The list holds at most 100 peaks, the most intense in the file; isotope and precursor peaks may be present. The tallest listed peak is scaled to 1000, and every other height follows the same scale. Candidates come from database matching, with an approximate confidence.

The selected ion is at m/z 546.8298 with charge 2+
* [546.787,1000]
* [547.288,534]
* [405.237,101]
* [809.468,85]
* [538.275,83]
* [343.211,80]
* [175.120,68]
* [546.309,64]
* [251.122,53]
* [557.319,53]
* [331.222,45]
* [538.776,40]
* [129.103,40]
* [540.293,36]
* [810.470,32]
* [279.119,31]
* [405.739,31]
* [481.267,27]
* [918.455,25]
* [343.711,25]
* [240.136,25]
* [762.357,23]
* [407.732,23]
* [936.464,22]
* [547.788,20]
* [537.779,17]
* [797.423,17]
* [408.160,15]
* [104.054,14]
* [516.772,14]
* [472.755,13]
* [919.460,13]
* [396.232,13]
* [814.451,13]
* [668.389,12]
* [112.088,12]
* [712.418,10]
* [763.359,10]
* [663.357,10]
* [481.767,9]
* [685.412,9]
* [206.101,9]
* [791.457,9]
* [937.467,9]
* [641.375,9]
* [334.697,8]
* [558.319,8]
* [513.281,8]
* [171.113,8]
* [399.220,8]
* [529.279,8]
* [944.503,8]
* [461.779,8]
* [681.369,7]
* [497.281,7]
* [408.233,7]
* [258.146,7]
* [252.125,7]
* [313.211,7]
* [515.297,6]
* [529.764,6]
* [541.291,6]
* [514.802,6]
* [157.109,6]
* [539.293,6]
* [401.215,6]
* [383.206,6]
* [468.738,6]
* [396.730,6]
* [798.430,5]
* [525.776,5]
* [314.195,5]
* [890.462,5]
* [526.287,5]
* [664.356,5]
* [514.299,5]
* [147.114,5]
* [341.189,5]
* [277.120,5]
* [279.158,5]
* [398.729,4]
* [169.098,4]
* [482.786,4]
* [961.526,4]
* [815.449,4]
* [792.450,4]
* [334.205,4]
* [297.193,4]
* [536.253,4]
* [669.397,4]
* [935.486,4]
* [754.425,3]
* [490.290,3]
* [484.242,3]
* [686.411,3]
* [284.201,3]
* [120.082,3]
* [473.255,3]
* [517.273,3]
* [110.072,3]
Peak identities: {"110.072": "Imm-H", "129.103": "y1-H2O", "147.114": "y1", "171.113": "b2", "284.201": "b3", "297.193": "int. PAK", "396.232": "y7-H2O²⁺", "396.730": "y7-H2O²⁺+i", "405.237": "y7²⁺", "405.739": "y7²⁺+i", "461.779": "y8²⁺", "490.290": "y9²⁺", "513.281": "y4", "641.375": "y5", "663.357": "int. PAKTQH", "664.356": "int. PAKTQH+i", "712.418": "y6", "791.457": "y7-H2O", "792.450": "y7-NH3", "809.468": "y7", "810.470": "y7+i"}
Rank 1: LGIPAKTQHK
How sure: fairly high
Mods: none
Formula: C49H85N15O13
Calculated mass: 1091.6451 Da
Backbone bonds with an ion: 7 of 9
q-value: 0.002

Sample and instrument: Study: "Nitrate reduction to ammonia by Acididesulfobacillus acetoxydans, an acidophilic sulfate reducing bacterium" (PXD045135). The sample was sourced from Acididesulfobacillus acetoxydans. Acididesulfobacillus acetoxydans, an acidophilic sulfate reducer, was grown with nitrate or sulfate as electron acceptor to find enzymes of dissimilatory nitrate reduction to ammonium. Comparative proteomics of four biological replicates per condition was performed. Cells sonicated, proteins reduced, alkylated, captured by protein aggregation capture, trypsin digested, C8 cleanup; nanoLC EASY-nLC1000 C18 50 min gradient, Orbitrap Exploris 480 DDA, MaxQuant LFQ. Sample details: strain: DSM 29876; material: cells; medium: anoxic basal medium with glycerol and yeast extract; time: mid-exponential phase; treatment: sulfate as electron acceptor (20 mM sulfate). Protease for the digest: trypsin. The instrument was Orbitrap Exploris 480, and the fragmentation method was HCD.